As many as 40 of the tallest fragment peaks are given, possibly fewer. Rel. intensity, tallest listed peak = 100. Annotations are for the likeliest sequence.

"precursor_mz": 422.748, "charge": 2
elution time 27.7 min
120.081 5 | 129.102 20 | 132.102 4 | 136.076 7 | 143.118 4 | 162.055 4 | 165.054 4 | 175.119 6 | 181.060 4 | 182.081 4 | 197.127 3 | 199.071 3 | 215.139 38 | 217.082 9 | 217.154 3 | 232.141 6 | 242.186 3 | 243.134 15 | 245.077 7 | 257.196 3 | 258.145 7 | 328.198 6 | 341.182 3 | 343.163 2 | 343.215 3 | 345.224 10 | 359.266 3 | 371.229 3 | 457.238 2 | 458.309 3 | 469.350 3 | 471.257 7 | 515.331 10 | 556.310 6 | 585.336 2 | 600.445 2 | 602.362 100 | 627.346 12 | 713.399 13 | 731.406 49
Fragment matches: 175.12 [y1 +R] | 232.14 [y2 +G] | 345.22 [y3 +I] | 458.31 [y4 +I] | 515.33 [y5 +G] | 602.36 [y6 +S] | 731.41 [y7 +E] | 243.13 [b2 +IE] | 328.20 [y3-NH3] | 585.34 [y6-NH3] | 713.40 [y7-H2O] | 215.14 [a2] | 199.07 [internal ES-H2O] | 217.08 [internal ES] | 258.15 [internal SGI] | 371.23 [internal SGII]
First choice: IESGIIGR (firm, 99%)
Modified residues: none; Explained intensity: 71%; Bonds covered: 7 of 7; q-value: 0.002; Protein's organism: Homo sapiens; Precursor neutral mass: 843.481 Da; Residues whose order the peaks leave open: none

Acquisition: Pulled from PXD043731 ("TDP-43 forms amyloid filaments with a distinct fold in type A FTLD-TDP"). This sample is of Homo sapiens origin. Proteolytic enzyme: chymotrypsin. The spectra come from Orbitrap Eclipse, and fragmentation was by HCD.